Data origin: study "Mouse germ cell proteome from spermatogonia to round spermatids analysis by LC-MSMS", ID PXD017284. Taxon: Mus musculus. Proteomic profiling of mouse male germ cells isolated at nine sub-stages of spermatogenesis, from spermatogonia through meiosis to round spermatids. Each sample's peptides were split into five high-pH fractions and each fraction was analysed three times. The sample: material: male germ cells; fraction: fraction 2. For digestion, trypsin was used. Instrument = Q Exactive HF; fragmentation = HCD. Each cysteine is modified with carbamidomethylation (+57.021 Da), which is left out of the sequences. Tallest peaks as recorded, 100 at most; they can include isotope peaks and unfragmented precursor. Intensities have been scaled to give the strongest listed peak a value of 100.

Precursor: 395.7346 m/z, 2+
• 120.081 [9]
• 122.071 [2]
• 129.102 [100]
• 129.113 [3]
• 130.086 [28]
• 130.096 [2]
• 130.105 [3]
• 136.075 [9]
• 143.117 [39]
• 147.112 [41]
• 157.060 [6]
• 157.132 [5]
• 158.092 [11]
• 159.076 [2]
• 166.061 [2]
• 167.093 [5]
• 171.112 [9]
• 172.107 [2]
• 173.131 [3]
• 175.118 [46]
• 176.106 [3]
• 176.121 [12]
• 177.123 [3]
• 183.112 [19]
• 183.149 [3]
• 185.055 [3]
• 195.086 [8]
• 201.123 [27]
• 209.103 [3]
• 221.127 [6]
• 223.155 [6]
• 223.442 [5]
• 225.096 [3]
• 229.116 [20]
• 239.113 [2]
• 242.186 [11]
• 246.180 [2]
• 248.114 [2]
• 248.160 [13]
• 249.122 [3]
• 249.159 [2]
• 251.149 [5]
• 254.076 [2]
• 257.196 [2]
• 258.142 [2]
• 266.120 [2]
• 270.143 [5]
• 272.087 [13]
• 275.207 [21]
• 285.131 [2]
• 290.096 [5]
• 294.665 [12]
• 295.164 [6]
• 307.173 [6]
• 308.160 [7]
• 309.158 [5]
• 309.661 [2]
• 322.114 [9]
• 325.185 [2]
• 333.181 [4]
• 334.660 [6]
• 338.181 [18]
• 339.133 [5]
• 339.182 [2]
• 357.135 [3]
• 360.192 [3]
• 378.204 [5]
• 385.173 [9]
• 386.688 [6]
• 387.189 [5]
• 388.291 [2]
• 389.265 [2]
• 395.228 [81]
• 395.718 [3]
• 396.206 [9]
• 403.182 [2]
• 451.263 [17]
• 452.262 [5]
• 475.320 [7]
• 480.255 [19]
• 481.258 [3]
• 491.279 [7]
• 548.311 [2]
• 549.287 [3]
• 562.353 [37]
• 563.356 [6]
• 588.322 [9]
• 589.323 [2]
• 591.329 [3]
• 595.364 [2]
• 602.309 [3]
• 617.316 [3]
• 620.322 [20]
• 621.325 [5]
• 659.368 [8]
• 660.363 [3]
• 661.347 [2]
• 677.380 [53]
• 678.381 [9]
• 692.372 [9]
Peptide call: LDSSLKK
Chance of being right: 0.99
Mods: none; Calculated mass: 789.4596 Da; Cleavages seen: 6 of 6; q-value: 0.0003; Measured neutral mass: 789.455 Da; Residues the ladder does not order: none
Interpreted peaks: y1-H2O+ = 129.10, y6+ = 677.38, y1+ = 147.11, y5+ = 562.35, y1-NH3+ = 130.09, a2+ = 201.12, y2+ = 275.21, b2+ = 229.12, DSS-H2O internal = 272.09, y6+ 13C = 678.38, b4-H2O+ = 385.17, y6-H2O+ = 659.37, y4+ = 475.32, y5+ 13C = 563.36, DSS internal = 290.10, y6-NH3+ = 660.36, y3+ = 388.29, y2-H2O+ = 257.20, b4+ = 403.18